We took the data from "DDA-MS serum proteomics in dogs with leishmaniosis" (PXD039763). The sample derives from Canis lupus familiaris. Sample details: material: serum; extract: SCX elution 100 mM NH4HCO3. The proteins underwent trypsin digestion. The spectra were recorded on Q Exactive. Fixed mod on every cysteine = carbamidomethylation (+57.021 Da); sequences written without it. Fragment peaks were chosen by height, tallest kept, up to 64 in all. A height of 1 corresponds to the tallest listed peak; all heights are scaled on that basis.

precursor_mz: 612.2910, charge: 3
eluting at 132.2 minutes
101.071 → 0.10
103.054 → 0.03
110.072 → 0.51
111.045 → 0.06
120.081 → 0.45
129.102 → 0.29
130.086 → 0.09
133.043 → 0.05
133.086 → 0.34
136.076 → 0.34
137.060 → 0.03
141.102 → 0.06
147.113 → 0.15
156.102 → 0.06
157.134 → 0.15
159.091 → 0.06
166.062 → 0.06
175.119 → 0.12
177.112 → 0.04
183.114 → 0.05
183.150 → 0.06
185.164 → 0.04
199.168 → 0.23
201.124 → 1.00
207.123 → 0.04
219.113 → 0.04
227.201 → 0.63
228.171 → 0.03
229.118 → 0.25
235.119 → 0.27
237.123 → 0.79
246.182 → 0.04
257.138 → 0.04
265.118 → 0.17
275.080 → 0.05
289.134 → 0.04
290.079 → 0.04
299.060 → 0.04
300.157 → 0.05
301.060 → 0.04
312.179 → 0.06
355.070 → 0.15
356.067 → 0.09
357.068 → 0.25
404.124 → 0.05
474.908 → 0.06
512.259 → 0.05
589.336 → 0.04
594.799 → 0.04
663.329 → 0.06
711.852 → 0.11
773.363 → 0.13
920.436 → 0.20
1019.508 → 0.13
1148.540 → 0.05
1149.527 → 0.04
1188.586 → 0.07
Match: DIAINCEVFNFAEHR (99%)
Modified residues: only the fixed ones; Molecular formula: C80H119N23O25S; Theoretical neutral mass: 1833.8468 Da; Mass error: +2.4 ppm; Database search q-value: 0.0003; Neutral mass: 1833.851 Da; Order not fixed by the main ion series: D1-I2, I4-C6, N10-F11, A12-E13
Assigned peaks:
101.071 → 0.10 = unassigned
103.054 → 0.03 = unassigned
110.072 → 0.51 = imm(H)
111.045 → 0.06 = unassigned
120.081 → 0.45 = imm(F)
129.102 → 0.29 = unassigned
130.086 → 0.09 = unassigned
133.043 → 0.05 = imm(C(cam))
133.086 → 0.34 = unassigned
136.076 → 0.34 = unassigned
137.060 → 0.03 = unassigned
141.102 → 0.06 = unassigned
147.113 → 0.15 = unassigned
156.102 → 0.06 = unassigned
157.134 → 0.15 = unassigned
159.091 → 0.06 = unassigned
166.062 → 0.06 = unassigned
175.119 → 0.12 = y1
177.112 → 0.04 = unassigned
183.114 → 0.05 = unassigned
183.150 → 0.06 = unassigned
185.164 → 0.04 = unassigned
199.168 → 0.23 = unassigned
201.124 → 1.00 = a2
207.123 → 0.04 = unassigned
219.113 → 0.04 = unassigned
227.201 → 0.63 = unassigned
228.171 → 0.03 = unassigned
229.118 → 0.25 = b2
235.119 → 0.27 = unassigned
237.123 → 0.79 = unassigned
246.182 → 0.04 = unassigned
257.138 → 0.04 = unassigned
265.118 → 0.17 = unassigned
275.080 → 0.05 = unassigned
289.134 → 0.04 = unassigned
290.079 → 0.04 = unassigned
299.060 → 0.04 = unassigned
300.157 → 0.05 = b3
301.060 → 0.04 = unassigned
312.179 → 0.06 = y2
355.070 → 0.15 = unassigned
356.067 → 0.09 = unassigned
357.068 → 0.25 = unassigned
404.124 → 0.05 = int NCE
474.908 → 0.06 = unassigned
512.259 → 0.05 = y4
589.336 → 0.04 = unassigned
594.799 → 0.04 = unassigned
663.329 → 0.06 = unassigned
711.852 → 0.11 = unassigned
773.363 → 0.13 = y6
920.436 → 0.20 = y7
1019.508 → 0.13 = y8
1148.540 → 0.05 = y9
1149.527 → 0.04 = unassigned
1188.586 → 0.07 = unassigned